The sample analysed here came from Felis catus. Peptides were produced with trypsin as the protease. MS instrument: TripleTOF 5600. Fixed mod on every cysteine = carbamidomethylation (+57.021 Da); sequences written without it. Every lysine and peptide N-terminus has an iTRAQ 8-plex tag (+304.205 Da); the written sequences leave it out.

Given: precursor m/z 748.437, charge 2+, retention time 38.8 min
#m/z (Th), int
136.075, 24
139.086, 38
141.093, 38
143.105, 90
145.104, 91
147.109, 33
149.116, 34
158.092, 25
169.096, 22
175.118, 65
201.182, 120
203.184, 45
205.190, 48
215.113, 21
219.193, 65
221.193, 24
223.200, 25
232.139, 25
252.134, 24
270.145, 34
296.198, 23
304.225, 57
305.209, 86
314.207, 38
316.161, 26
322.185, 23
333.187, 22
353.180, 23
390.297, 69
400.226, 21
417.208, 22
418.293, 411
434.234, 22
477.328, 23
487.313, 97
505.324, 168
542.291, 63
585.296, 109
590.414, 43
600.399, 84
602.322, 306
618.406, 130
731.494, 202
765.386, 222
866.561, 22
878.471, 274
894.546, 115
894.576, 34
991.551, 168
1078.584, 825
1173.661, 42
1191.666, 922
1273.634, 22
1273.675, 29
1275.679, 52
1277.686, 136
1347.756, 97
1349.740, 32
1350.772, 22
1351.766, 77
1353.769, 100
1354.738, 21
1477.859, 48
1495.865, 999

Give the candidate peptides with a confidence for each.
LSILYPATTGR (almost certain)

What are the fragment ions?
imm Y 136.075
y1-NH3 158.092
int PA 169.096
y1 175.118
y2-NH3 215.113
y2 232.139
int PAT-H2O 252.134
int PAT 270.145
int SIL-H2O 296.198
whole tag 305.209
int SIL 314.207
y3-NH3 316.161
y3 333.187
a1 390.297
y4-NH3 417.208
b1 418.293
y4 434.234
a2 477.328
b2-H2O 487.313
b2 505.324
y6-NH3 585.296
a3 590.414
b3-H2O 600.399
y6 602.322
b3 618.406
b4 731.494
y7 765.386
a5 866.561
y8 878.471
b5 894.546
y9 991.551
y10 1078.584
prec 1495.865

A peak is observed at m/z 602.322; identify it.
Ion: y6. m/z: 602.322. Corresponds to the last 6 residues (PATTGR), charge 1+.

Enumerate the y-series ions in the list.
y1, y2, y3, y4, y6, y7, y8, y9 and y10.